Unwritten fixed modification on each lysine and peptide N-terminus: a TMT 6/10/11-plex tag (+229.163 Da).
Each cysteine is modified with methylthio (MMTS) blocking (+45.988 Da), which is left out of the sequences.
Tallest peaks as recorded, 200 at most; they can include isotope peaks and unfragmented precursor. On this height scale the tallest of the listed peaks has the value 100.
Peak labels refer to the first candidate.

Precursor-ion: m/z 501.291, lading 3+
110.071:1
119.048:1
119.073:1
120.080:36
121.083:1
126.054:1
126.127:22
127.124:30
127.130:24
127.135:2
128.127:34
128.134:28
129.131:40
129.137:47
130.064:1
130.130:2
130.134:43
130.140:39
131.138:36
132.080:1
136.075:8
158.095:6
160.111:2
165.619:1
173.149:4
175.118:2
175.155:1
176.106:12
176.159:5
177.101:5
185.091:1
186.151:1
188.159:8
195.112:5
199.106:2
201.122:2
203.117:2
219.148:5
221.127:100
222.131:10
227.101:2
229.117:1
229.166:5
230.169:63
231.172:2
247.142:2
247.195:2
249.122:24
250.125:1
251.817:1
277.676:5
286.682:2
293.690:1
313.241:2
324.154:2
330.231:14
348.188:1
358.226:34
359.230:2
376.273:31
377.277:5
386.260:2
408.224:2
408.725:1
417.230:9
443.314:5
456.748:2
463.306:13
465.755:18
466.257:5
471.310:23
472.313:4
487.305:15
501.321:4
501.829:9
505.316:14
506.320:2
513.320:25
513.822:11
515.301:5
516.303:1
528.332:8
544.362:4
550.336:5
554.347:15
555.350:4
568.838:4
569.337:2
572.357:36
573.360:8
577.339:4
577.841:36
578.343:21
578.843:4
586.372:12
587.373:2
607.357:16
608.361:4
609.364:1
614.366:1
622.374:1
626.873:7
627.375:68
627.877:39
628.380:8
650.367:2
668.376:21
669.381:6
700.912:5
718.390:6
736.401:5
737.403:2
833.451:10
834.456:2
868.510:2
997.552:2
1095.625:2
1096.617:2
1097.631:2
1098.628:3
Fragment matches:
- 376.273: y1
- 463.306: y2
- 550.336: y3
- 607.357: y4
- 736.401: y5
- 833.451: y6
- 417.230: y6++
- 465.755: y7++
- 358.226: b1
- 471.310: b2
- 572.357: b3
- 718.390: y5-H2O
- 408.224: y6-H2O++
- 456.748: y7-H2O++
- 554.347: b3-H2O
- 330.231: a1
- 443.314: a2
- 544.362: a3
- 324.154: internal-PPE
- 230.169: intact tag
- 126.127: reporter ion
- 127.124: reporter ion
- 127.130: reporter ion
- 127.135: reporter ion
- 128.127: reporter ion
- 128.134: reporter ion
- 129.131: reporter ion
- 129.137: reporter ion
- 130.130: reporter ion
- 130.134: reporter ion
- 130.140: reporter ion
- 131.138: reporter ion
- 231.172: intact tag isotope
- 359.230: b1 isotope
- 377.277: y1 isotope
- 408.725: y6-H2O++ isotope
- 466.257: y7++ isotope
- 472.313: b2 isotope
- 555.350: b3-H2O isotope
- 573.360: b3 isotope
- 608.361: y4 isotope
- 609.364: y4 2nd isotope
- 737.403: y5 isotope
- 834.456: y6 isotope
Best match: QLTPPEGSSK
Reliability: 99%
PTMs: only the fixed ones | Molecular formula: C60[13C]8H114N14[15N]2O21 | Monoisotopic mass: 1500.8554 Da | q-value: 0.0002 | Precursor neutral mass: 1500.851 Da | Order not shown by the fragments: none

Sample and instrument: Species in the dataset: Mus musculus and Rattus norvegicus. Enzymatic digestion was performed using trypsin. MS used: Q Exactive HF.